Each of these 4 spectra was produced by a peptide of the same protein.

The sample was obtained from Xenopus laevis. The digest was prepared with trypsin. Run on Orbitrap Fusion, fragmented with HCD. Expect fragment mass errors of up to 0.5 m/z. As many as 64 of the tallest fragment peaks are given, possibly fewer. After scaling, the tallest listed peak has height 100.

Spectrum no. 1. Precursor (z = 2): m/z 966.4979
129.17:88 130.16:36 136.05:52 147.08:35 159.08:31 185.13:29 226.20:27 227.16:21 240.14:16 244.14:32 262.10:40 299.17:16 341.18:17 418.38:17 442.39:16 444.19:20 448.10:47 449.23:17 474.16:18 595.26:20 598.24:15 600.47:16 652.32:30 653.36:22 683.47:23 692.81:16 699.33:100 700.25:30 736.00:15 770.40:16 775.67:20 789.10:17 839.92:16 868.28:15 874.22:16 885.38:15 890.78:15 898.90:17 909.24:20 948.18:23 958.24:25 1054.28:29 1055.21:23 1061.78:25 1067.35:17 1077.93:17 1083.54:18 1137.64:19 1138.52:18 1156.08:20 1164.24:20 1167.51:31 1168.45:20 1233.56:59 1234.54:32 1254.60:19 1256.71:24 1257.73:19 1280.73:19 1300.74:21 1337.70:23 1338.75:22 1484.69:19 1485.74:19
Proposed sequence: IRSLNDPEELLGFWDK 0.99
Interpreted peaks: 129.17 -> y1-H2O; 147.08 -> y1; 159.08 -> Imm-W; 262.10 -> y2; 448.10 -> y3; 449.23 -> y3 13C; 595.26 -> y4; 652.32 -> y5; 699.33 -> b6; 700.25 -> b6 13C; 1167.51 -> b10; 1168.45 -> b10 13C; 1233.56 -> y10; 1234.54 -> y10 13C; 1280.73 -> b11; 1337.70 -> b12; 1338.75 -> b12 13C; 1484.69 -> b13; 1485.74 -> b13 13C

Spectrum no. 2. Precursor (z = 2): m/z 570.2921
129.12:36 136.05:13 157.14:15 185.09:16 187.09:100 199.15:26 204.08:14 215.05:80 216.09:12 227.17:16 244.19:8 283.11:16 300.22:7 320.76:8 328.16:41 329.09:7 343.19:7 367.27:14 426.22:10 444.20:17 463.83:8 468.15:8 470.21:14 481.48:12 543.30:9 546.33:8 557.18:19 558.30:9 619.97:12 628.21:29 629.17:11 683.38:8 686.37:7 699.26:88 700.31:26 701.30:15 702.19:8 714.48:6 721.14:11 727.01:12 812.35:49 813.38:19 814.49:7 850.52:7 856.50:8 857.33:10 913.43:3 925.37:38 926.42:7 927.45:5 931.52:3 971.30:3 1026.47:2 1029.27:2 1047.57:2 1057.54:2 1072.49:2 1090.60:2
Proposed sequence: DVLIAASCYGK 0.99
Interpreted peaks: 129.12 -> y1-H2O; 136.05 -> Imm-Y; 187.09 -> a2; 204.08 -> y2; 215.05 -> b2; 300.22 -> a3; 328.16 -> b3; 367.27 -> y3; 470.21 -> y4; 557.18 -> y5; 558.30 -> y5 13C; 628.21 -> y6; 629.17 -> y6 13C; 699.26 -> y7; 700.31 -> y7 13C; 812.35 -> y8; 813.38 -> y8 13C; 925.37 -> y9; 926.42 -> y9 13C

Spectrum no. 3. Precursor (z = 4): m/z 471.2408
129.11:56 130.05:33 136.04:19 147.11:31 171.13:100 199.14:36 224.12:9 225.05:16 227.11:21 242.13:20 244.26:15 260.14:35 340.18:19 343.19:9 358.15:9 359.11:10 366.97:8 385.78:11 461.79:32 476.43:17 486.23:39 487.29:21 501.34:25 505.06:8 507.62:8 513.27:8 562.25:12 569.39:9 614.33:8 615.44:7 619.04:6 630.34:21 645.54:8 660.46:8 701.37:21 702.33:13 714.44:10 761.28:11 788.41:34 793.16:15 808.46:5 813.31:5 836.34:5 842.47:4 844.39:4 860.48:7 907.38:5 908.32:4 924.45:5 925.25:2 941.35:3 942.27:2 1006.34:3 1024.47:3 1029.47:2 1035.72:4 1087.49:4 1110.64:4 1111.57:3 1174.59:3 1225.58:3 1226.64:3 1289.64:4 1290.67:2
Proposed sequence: VVVASHDSYM[Oxidation]YKPELK 0.99
Interpreted peaks: 129.11 -> y1-H2O; 136.04 -> Imm-Y; 147.11 -> y1; 171.13 -> a2; 199.14 -> b2; 242.13 -> y2-H2O; 260.14 -> y2; 476.43 -> y11^3; 486.23 -> y4; 562.25 -> y14^3; 614.33 -> y5; 645.54 -> y10^2; 793.16 -> y13^2; 842.47 -> y14^2; 907.38 -> y7-NH3; 924.45 -> y7; 925.25 -> y7 13C; 1174.59 -> y9; 1289.64 -> y10; 1290.67 -> y10 13C

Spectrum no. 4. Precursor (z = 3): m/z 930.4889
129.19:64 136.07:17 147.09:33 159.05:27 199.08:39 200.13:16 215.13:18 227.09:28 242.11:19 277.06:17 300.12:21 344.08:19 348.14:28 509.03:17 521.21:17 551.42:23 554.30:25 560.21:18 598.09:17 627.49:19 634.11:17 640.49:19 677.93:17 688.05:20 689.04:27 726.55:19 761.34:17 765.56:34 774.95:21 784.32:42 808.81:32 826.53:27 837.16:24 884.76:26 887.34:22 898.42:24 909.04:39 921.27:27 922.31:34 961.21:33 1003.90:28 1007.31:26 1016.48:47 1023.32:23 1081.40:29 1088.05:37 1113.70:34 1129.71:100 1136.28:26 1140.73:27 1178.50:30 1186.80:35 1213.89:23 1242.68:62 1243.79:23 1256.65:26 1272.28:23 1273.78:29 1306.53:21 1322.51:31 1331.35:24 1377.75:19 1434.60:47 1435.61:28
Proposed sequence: IISFVREGGGLLIGAQAWHWSYSNK 0.99
Interpreted peaks: 136.07 -> Imm-Y; 147.09 -> y1; 159.05 -> Imm-W; 199.08 -> a2; 227.09 -> b2; 348.14 -> y3; 509.03 -> b10^2; 554.30 -> y8^2 or y14^3; 560.21 -> b5; 598.09 -> y5; 784.32 -> y6; 887.34 -> y15^2; 921.27 -> y7; 1003.90 -> b19^2; 1016.48 -> b10; 1088.05 -> b20-H2O^2 or b20-NH3^2; 1129.71 -> b11; 1178.50 -> y9; 1242.68 -> b12; 1243.79 -> b12 13C; 1256.65 -> b23-NH3^2 or b23-H2O^2; 1306.53 -> y10; 1322.51 -> b24^2; 1434.60 -> y12; 1435.61 -> y12 13C

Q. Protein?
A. TRPM8 channel-associated factor homolog (LOC108711268, A0A1L8GZZ1).

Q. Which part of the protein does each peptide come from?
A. DVLIAASCYGK (45-55), IISFVREGGGLLIGAQAWHWSYSNK (137-161), VVVASHDSYMYKPELK (263-278), IRSLNDPEELLGFWDK (662-677).

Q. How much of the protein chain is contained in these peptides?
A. The covered part amounts to 68 of 904 residues (8%).